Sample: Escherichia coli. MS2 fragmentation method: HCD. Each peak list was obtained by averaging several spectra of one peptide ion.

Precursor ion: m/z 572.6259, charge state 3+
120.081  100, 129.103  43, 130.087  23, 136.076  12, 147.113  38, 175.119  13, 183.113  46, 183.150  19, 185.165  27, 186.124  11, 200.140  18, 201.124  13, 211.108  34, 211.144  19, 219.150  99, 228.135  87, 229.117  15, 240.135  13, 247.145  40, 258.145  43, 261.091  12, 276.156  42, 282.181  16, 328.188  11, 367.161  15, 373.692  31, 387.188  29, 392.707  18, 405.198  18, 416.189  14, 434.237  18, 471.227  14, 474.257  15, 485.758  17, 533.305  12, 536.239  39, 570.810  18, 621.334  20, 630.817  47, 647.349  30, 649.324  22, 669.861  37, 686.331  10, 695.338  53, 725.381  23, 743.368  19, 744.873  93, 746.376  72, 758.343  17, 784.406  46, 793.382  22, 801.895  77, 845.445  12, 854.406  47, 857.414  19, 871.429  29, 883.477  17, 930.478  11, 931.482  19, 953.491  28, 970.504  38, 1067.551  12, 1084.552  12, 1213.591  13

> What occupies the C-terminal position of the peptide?
Lysine, i.e. K.

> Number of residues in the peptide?
Peptide length = 15 residues.

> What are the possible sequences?
1. LNVESRGDVPLMEEK | very strong

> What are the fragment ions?
y1 147.113, y2 276.156, y3 405.198, y4 536.239, y5 649.324, y6 746.376, y6(2+) 373.692, y7 845.445, y11(2+) 630.817, y12(2+) 695.338, y13(2+) 744.873, y14(2+) 801.895, b2 228.135, b8 871.429, b9 970.504, b9(2+) 485.758, b10 1067.551, y1-H2O 129.103, y1-NH3 130.087, y2-H2O 258.145, y3-H2O 387.188, y12-H2O(2+) 686.331, y14-NH3(2+) 793.382, b2-NH3 211.108, b8-NH3 854.406, a2 200.140, PL-CO internal 183.150, VE-CO internal 201.124, PL internal 211.144, VE internal 229.117, ME internal 261.091, SRGD internal 416.189, PLME internal 471.227

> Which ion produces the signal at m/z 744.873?
Peak m/z 744.873 -> y13(2+): the last 13 residues (VESRGDVPLMEEK), charge 2+.

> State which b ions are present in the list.
b2, b8, b9 and b10.

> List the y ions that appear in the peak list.
y1, y2, y3, y4, y5, y6, y7, y11, y12, y13 and y14.